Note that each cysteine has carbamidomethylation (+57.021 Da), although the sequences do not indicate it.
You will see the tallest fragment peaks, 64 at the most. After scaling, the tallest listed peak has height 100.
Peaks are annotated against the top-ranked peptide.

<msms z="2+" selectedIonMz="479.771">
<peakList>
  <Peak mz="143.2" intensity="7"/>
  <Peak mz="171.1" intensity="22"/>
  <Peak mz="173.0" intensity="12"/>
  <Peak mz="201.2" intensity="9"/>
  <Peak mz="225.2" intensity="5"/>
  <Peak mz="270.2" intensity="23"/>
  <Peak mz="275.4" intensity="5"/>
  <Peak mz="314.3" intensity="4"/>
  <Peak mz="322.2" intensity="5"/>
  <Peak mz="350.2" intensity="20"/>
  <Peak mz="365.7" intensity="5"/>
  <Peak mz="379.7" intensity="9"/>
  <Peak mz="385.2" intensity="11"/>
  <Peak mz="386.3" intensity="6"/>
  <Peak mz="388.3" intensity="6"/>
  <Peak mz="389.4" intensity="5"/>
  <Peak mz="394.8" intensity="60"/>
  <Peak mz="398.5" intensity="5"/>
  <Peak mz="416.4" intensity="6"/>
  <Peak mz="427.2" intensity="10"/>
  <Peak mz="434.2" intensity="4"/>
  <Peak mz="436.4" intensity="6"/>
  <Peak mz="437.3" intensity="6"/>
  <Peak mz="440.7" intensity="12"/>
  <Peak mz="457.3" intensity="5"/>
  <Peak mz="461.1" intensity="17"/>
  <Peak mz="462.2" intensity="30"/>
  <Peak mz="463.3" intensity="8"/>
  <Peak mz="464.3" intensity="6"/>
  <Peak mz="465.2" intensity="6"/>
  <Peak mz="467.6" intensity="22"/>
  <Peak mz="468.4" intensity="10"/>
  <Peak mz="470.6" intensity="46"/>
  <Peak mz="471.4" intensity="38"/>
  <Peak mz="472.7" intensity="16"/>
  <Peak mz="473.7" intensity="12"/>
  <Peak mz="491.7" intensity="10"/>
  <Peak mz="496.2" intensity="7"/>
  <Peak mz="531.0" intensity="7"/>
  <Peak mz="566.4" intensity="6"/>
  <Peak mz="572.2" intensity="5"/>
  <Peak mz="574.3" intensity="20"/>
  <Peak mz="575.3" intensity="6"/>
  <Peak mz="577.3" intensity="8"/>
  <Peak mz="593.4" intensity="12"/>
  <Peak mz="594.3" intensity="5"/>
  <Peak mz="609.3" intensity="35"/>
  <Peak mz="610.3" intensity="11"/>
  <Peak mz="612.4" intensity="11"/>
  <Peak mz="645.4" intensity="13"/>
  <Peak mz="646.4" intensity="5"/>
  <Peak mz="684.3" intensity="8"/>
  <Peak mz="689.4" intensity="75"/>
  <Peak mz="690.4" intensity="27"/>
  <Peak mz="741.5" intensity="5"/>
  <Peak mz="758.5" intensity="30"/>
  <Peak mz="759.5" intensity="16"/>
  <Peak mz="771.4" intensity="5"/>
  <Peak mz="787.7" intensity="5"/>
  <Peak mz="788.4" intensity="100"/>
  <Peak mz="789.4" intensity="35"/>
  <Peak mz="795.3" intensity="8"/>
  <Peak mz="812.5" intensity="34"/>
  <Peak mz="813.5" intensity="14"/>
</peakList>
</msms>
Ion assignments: 143.2 (a2) | 171.1 (b2) | 270.2 (b3) | 385.2 (b4) | 388.3 (y3) | 394.8 (y6++) | 470.6 (prec-H2O++) | 574.3 (y4) | 575.3 (y4 13C) | 684.3 (b6) | 689.4 (y5) | 690.4 (y5 13C) | 771.4 (y6-NH3) | 788.4 (y6) | 789.4 (y6 13C) | 795.3 (b7-NH3) | 812.5 (b7) | 813.5 (b7 13C)
Best match: GLVDWLQK
Match probability: 99%
Mods: none
Intensity explained: 51%
Precursor neutral mass: 957.527 Da
Stretches of unproven order: G1-L2

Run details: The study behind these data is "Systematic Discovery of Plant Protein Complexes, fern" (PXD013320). Organism: Ceratopteris richardii. Sample conditions: run type: fraction series; material: frond extract; extract: native extract, size exclusion chromatography. The peptides come from proteins digested with trypsin. Data acquired on Orbitrap Fusion. MS2 resolution: low (0.5 m/z tolerance).